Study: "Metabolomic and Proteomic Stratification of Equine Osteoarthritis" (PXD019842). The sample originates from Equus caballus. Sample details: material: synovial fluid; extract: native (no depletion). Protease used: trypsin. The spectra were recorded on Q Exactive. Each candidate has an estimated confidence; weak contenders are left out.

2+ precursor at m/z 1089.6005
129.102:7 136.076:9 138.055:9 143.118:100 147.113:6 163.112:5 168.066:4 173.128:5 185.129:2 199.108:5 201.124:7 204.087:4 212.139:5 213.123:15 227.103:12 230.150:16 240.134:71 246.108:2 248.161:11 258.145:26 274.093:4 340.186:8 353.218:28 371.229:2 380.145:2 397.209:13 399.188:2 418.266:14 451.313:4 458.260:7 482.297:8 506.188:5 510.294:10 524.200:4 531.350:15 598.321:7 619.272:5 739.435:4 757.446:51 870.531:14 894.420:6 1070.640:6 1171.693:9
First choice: (+57.02)-LSISGTYDLTSILPELGITK (favoured, 70%)
Fragment matches: [(147.113, "y1"), (248.161, "y2"), (418.266, "y4"), (531.350, "y5"), (757.446, "y7"), (870.531, "y8"), (1070.640, "y10"), (1171.693, "y11"), (258.145, "b2"), (371.229, "b3"), (458.260, "b4"), (894.420, "b8"), (129.102, "y1-H2O"), (739.435, "y7-H2O"), (240.134, "b2-H2O"), (353.218, "b3-H2O"), (598.321, "b6-H2O"), (143.118, "a1"), (230.150, "a2"), (173.128, "internal SI-CO"), (199.108, "internal PE-CO"), (201.124, "internal SI"), (227.103, "internal PE"), (246.108, "internal SGT"), (340.186, "internal LPE"), (380.145, "internal TYD"), (397.209, "internal PELG"), (510.294, "internal PELGI"), (136.076, "imm(Y)")]